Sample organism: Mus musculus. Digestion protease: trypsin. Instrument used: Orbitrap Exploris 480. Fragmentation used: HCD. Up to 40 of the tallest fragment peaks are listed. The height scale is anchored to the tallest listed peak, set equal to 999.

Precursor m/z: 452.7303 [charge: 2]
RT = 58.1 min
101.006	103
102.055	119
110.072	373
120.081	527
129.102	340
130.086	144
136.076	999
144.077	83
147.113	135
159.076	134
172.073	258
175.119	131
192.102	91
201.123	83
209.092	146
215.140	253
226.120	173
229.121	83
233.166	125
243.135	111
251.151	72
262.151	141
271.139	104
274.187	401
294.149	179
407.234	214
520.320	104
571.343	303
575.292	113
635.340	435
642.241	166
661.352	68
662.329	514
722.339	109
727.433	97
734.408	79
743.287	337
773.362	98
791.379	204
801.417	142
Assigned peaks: 102.055 (imm E), 175.119 (y1), 215.140 (a2), 243.135 (b2), 274.187 (y2), 575.292 (y4), 662.329 (y5), 773.362 (y6-H2O), 791.379 (y6)
Possible peptides:
#1 LESWDVR [98%]
Modifications: none
Calculated monoisotopic mass: 903.4450 Da
Precursor error: +1.1 ppm
Bonds covered: 5 of 6
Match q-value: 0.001
Taxon: Mus musculus
Neutral mass: 903.446 Da
Order not fixed by the main ion series: W4-D5